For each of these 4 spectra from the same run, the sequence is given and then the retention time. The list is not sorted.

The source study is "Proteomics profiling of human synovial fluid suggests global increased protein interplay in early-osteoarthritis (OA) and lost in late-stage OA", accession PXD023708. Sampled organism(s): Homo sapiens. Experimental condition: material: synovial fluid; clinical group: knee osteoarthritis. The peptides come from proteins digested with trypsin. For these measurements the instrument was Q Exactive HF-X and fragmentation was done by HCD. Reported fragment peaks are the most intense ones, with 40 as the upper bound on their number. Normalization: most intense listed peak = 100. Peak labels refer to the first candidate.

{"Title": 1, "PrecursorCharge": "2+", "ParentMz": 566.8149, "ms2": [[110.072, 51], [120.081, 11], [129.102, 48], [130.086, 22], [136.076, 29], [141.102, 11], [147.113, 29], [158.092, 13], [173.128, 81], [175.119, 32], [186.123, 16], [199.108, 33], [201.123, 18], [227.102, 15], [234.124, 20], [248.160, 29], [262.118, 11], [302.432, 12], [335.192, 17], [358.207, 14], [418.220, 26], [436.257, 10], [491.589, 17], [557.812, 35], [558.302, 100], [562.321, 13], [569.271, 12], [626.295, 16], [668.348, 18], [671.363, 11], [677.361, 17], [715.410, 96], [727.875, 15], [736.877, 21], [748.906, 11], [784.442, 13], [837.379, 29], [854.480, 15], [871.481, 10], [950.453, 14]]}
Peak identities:
mz,ion
175.119,y1 +R
715.410,y7
358.207,y7²⁺
436.257,y8²⁺ +R
262.118,b2 +NF
418.220,b3 +R
671.363,b6 +PGV
784.442,b7 +L
871.481,b8 +S
158.092,y1-NH3
854.480,y8-NH3
234.124,a2
557.812,p-H2O²⁺
558.302,p-NH3²⁺
173.128,int(LS-CO)
201.123,int(LS)
120.081,immonium F
Top candidate: NFRPGVLSSR
Est. probability: 99%
Eluted at 33.6 min

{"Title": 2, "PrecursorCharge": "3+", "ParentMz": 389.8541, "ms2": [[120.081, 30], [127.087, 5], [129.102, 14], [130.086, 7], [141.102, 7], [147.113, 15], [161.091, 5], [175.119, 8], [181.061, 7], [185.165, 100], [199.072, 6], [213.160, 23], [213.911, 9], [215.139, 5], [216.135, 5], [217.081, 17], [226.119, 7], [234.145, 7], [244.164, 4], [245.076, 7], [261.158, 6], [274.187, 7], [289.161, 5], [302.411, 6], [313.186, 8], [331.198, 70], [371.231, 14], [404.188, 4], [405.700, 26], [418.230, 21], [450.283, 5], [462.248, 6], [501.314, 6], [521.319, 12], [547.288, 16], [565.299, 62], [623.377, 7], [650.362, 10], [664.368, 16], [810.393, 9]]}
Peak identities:
mz,ion
147.113,y1 +K
450.283,y3 +FR
521.319,y4 +A
650.362,y5 +E
810.393,y6 +C[+57.0215]
405.700,y6²⁺
245.076,b2 +DE
129.102,y1-H2O
130.086,y1-NH3
217.081,a2
120.081,immonium F
Top candidate: DEIC[+57.0215]EAFRK
Est. probability: 99%
Eluted at 23.5 min

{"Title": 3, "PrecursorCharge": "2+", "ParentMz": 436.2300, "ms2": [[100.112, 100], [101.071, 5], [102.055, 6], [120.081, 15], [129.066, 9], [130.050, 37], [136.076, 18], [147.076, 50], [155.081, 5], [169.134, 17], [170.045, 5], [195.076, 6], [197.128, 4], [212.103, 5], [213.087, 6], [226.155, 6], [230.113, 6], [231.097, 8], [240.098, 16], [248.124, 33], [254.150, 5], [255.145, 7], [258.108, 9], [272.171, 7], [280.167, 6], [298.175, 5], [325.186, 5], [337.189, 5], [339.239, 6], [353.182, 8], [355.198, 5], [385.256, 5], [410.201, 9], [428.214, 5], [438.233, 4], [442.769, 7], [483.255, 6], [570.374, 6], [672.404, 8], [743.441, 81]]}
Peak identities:
mz,ion
147.076,y1 +Q
248.124,y2 +T
258.108,b2 +EQ
428.214,b4 +LG
129.066,y1-H2O
130.050,y1-NH3
231.097,y2-NH3
483.255,y5-H2O
240.098,b2-H2O
353.182,b3-H2O
410.201,b4-H2O
102.055,a1
230.113,a2
254.150,int(GPV)
280.167,int(PVT-H2O)
298.175,int(PVT)
355.198,int(GPVT)
101.071,immonium Q
Top candidate: EQLGPVTQ
Est. probability: 98%
Eluted at 31.8 min

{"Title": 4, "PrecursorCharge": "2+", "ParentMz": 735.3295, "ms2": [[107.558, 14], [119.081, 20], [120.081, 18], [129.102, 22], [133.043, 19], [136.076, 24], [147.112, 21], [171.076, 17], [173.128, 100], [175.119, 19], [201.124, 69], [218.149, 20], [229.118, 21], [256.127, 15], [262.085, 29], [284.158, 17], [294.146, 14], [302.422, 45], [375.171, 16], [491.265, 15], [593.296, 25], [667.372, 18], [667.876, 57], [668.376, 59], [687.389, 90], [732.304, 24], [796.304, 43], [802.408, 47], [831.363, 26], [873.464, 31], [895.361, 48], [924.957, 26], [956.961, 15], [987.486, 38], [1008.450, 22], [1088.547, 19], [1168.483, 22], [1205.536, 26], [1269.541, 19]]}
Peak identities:
mz,ion
147.112,y1 +K
294.146,y2 +M[+15.9949]
796.304,y6
895.361,y7 +V
1008.450,y8 +L
1168.483,y9 +C[+57.0215]
1269.541,y10 +T
201.124,b2 +SI
129.102,y1-H2O
732.304,y6-CH4SO
1205.536,y10-CH4SO
284.158,b3-H2O
173.128,a2
375.171,int(ITC[+57.0215])
133.043,immonium C(cam)
Top candidate: SITC[+57.0215]LVDEEEM[+15.9949]K
Est. probability: 99%
Eluted at 45.7 min